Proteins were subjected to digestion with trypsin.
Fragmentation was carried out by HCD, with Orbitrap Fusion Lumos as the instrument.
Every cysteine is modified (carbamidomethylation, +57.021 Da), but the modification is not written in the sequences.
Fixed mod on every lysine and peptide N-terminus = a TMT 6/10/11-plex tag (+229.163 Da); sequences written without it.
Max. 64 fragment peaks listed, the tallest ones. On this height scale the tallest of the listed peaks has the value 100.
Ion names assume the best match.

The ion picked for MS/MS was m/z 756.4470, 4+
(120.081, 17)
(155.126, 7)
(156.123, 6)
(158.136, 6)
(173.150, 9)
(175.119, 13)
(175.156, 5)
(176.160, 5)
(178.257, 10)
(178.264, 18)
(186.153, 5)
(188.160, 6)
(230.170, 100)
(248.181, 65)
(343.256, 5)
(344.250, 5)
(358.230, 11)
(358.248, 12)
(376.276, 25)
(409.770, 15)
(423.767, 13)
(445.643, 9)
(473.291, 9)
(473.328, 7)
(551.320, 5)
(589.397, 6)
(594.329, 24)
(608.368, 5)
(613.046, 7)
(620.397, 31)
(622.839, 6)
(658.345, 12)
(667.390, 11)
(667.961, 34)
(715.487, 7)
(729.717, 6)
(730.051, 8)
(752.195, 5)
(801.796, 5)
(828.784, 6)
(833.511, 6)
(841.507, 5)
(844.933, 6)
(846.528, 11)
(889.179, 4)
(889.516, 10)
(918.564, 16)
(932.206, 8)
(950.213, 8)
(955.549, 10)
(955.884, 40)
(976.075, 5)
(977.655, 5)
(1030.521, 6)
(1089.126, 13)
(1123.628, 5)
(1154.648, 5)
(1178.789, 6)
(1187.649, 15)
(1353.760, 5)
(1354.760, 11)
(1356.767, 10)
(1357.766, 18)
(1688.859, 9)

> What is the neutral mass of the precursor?
3021.759 Da = 4 × (m/z − 1.00728).

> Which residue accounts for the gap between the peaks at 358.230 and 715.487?
The gap is 357.257, which matches lysine (K) with a TMT 6/10/11-plex tag, residue mass 357.258.

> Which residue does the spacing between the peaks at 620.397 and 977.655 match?
The separation is 357.258, consistent with lysine (K) with a TMT 6/10/11-plex tag at residue mass 357.258.

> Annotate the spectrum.
120.08  F immonium
230.17  intact tag
358.23  b(1)
358.25  b(2)++
376.28  y(1)
423.77  b(3)++
445.64  y(5)+++
594.33  b(6)++
620.40  y(3)
622.84  b(7)++
667.96  y(5)++
715.49  b(2)
752.20  precursor-NH3++++
801.80  b(13)+++
833.51  y(8)++
844.93  b(11)++
846.53  b(3)
889.18  y(15)+++
889.52  y(15)+++ M+1
918.56  y(10)++
976.08  y(11)++
977.66  y(4)
1089.13  y(13)++
1154.65  y(14)++
1187.65  b(6)
1357.77  b(8)
1688.86  b(11)

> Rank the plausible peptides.
* QKMPEDGLSEDKKPFK: very strong, 99%

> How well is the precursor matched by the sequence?
Taking 756.4460 as the calculated m/z, the error equals +1.4 ppm.

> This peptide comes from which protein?
Caldesmon 1 (A0A8C2LVJ0), residues 555 to 570; it is shared, with other genes numbering 4.

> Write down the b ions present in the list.
b1, b2, b3, b6, b7, b8, b11 and b13.